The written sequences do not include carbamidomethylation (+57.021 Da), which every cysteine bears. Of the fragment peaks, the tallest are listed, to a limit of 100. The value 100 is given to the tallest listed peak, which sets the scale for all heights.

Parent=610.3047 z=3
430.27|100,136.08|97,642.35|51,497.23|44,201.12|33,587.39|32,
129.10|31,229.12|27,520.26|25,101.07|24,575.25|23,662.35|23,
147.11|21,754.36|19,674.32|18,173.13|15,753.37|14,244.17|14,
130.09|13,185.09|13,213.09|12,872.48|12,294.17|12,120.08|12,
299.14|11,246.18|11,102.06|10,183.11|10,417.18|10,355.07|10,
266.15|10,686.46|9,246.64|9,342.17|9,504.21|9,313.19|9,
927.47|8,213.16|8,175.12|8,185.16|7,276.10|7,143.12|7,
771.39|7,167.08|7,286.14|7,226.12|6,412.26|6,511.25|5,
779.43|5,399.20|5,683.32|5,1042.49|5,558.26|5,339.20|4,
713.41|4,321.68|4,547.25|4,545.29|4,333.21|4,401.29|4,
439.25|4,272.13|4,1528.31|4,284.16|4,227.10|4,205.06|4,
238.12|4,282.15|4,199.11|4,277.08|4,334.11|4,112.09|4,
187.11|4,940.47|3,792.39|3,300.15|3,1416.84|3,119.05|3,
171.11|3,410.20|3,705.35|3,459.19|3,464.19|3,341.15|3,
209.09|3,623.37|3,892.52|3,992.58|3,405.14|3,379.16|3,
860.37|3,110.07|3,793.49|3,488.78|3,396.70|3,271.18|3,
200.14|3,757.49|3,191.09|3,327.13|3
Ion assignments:
101.07 a2
102.06 imm E
129.10 y1-H2O
130.09 y1-NH3
147.11 y1
246.18 y2
266.15 int PSV-H2O
272.13 int DGV
276.10 b3
282.15 int EVA-H2O
284.16 int PSV
286.14 int IDG
300.15 int EVA
321.68 y6²⁺
333.21 y3
334.11 int GM[Oxidation]E
341.15 b4-CH4SO
405.14 b4
412.26 y4-H2O
430.27 y4
504.21 b5
511.25 b6-CH4SO
545.29 y5
547.25 a6
575.25 b6
642.35 y6
674.32 b7
753.37 y7-H2O
754.36 y7-NH3
771.39 y7
927.47 y9
1042.49 y10
Candidate: AGM[Oxidation]EVAVIDGVEPDPSVK
Match confidence: 99%
Competing matches: none
Modified residues: oxidation on M3
Calculated monoisotopic mass: 1827.8924 Da
Error: -0.1 ppm
Share of listed intensity explained: 41%
Backbone bonds with an ion: 14 of 17
Protein match: Iron-containing alcohol dehydrogenase (TPE_0336, S5ZJU8)
Residues: 55-72
Order not fixed by the main ion series: A1-M3, G10-V11

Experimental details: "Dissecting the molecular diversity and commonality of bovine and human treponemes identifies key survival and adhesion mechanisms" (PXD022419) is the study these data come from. The sample: organism: Treponema pedis; material: cell pellet. Digestion: trypsin. Acquired on Q Exactive.